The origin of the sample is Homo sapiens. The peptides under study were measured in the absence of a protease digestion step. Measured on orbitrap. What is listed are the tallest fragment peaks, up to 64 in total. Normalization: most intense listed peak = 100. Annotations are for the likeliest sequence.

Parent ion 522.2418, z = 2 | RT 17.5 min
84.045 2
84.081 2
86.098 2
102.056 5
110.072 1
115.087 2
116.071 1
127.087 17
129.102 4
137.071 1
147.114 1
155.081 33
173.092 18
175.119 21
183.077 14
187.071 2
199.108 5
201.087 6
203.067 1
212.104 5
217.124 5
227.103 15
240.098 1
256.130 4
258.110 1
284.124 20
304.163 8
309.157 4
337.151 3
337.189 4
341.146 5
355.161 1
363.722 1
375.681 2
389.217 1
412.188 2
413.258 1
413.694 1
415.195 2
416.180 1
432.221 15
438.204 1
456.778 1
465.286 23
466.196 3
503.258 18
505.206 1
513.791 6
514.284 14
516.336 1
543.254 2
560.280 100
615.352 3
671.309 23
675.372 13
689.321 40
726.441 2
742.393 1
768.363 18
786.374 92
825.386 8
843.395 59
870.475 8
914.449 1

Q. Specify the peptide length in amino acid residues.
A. The peptide is 10 residues long.

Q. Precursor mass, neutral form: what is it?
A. Using (m/z − 1.00728) × 2, the mass is 1042.469 Da.

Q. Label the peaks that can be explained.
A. 84.045 [imm. E-18], 102.056 [a1], 127.087 [internal-GP-28], 155.081 [internal-GP], 173.092 [a2], 175.119 [y1], 183.077 [b2-18], 187.071 [internal-EG], 199.108 [internal-PE-28], 201.087 [b2], 227.103 [internal-PE], 240.098 [b3-18], 258.110 [b3], 284.124 [internal-GPE], 304.163 [y2], 337.151 [b4-18], 341.146 [internal-GPEG], 355.161 [b4], 413.694 [y8-17^2+], 415.195 [y3-17], 432.221 [y3], 466.196 [b5-18], 503.258 [y4], 543.254 [y5-17], 560.280 [y5], 671.309 [y6-18], 689.321 [y6], 768.363 [y7-18], 786.374 [y7], 825.386 [y8-18], 843.395 [y8]

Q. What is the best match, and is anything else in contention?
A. EAGPEGAQER (0.99)